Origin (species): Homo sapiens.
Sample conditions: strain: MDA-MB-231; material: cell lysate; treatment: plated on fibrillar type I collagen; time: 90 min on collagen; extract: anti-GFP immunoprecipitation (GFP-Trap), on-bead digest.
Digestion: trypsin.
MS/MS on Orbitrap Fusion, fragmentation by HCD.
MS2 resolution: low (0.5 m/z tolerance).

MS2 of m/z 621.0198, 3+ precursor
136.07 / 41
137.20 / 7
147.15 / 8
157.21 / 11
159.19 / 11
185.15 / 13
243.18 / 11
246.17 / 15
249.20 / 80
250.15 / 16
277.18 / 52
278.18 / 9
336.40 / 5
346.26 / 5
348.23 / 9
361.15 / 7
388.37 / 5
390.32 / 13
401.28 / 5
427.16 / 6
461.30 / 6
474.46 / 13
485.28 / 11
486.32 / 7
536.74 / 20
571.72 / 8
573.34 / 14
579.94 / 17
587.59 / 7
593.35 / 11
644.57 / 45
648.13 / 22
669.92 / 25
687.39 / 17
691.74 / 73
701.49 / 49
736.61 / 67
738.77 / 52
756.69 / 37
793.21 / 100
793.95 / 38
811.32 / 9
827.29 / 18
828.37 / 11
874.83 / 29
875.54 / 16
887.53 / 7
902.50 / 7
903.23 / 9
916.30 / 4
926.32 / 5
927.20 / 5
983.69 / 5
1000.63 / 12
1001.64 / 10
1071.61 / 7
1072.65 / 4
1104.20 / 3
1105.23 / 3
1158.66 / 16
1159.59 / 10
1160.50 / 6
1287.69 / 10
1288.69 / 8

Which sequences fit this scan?
IYLAIESANELAVQKAK (very high, 99%)

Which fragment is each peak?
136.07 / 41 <immonium Y>
137.20 / 7 <?>
147.15 / 8 <y1+>
157.21 / 11 <?>
159.19 / 11 <?>
185.15 / 13 <?>
243.18 / 11 <?>
246.17 / 15 <?>
249.20 / 80 <a2+>
250.15 / 16 <?>
277.18 / 52 <b2+>
278.18 / 9 <?>
336.40 / 5 <?>
346.26 / 5 <y3+>
348.23 / 9 <?>
361.15 / 7 <?>
388.37 / 5 <?>
390.32 / 13 <b3+>
401.28 / 5 <?>
427.16 / 6 <?>
461.30 / 6 <b4+>
474.46 / 13 <y4+>
485.28 / 11 <?>
486.32 / 7 <?>
536.74 / 20 <y10++>
571.72 / 8 <?>
573.34 / 14 <y5+>
579.94 / 17 <y11++>
587.59 / 7 <?>
593.35 / 11 <?>
644.57 / 45 <y6+ or y12++>
648.13 / 22 <?>
669.92 / 25 <?>
687.39 / 17 <?>
691.74 / 73 <?>
701.49 / 49 <?>
736.61 / 67 <y14++>
738.77 / 52 <?>
756.69 / 37 <?>
793.21 / 100 <y15++>
793.95 / 38 <?>
811.32 / 9 <?>
827.29 / 18 <?>
828.37 / 11 <?>
874.83 / 29 <y16++>
875.54 / 16 <?>
887.53 / 7 <?>
902.50 / 7 <?>
903.23 / 9 <?>
916.30 / 4 <?>
926.32 / 5 <?>
927.20 / 5 <?>
983.69 / 5 <y9-NH3+>
1000.63 / 12 <y9+>
1001.64 / 10 <y9+ iso1>
1071.61 / 7 <y10+>
1072.65 / 4 <y10+ iso1>
1104.20 / 3 <?>
1105.23 / 3 <?>
1158.66 / 16 <y11+>
1159.59 / 10 <y11+ iso1>
1160.50 / 6 <?>
1287.69 / 10 <y12+>
1288.69 / 8 <?>

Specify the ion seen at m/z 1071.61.
m/z 1071.61 is identified as y10+, representing the last 10 residues (ANELAVQKAK), charge 1+.

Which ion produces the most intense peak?
The peak at m/z 793.21 is assigned to y15++, which represents the last 15 residues (LAIESANELAVQKAK), charge 2+.

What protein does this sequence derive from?
Probable ATP-dependent RNA helicase DDX46 (DDX46, Q7L014), residues 986 to 1002.

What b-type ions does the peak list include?
b2, b3 and b4.